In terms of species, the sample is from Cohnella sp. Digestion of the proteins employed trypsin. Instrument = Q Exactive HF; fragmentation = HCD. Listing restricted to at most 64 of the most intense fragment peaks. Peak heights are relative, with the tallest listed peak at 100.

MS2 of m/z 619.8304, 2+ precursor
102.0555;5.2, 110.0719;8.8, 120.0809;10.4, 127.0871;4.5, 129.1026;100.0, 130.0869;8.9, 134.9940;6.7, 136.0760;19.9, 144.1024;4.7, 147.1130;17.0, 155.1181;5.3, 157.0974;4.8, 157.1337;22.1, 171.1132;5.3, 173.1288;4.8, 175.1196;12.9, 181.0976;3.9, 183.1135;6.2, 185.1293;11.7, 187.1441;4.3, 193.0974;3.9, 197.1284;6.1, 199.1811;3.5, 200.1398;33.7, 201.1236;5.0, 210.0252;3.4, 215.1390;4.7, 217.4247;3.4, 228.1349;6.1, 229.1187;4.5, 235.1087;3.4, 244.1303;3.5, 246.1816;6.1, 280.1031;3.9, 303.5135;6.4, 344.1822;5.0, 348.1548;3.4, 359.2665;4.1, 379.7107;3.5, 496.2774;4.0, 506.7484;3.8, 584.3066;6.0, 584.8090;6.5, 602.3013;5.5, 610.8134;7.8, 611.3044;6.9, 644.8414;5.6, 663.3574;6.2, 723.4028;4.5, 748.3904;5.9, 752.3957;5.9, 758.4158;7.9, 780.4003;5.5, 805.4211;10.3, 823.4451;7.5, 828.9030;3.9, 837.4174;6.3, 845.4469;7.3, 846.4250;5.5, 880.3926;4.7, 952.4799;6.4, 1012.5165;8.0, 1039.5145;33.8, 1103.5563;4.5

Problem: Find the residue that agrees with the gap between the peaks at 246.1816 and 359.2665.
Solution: The spacing comes out at 113.0849. That corresponds to leucine or isoleucine (L/I), residue mass 113.0841.

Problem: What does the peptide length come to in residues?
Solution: Residues: 11.

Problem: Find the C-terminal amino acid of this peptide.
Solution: Lysine, i.e. K.

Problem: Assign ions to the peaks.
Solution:
y(1): 147.11
y(2): 246.18
y(3): 359.27
y(6): 752.40
y(7): 823.45
y(8): 952.48
y(9): 1039.51
y(10)²⁺: 584.31
b(2): 200.14
b(5)²⁺: 244.13
b(8): 880.39
y(1)-H2O: 129.10
y(1)-NH3: 130.09
y(7)-H2O: 805.42
b(2)-NH3: 183.11
precursor-H2O²⁺: 610.81
precursor-NH3²⁺: 611.30
int(EAF): 348.15
immonium E: 102.06
immonium F: 120.08
y(10)²⁺ iso1: 584.81

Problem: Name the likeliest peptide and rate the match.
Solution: {"AKSEAFMDIVK": 0.99}

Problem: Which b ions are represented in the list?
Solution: b2, b5 and b8.

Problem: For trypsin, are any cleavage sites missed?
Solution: 1 skipped, after K2.

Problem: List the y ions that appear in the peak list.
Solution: y1, y2, y3, y6, y7, y8, y9 and y10.

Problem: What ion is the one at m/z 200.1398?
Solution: What appears at m/z 200.1398 is b(2), namely the first 2 residues (AK), charge 1+.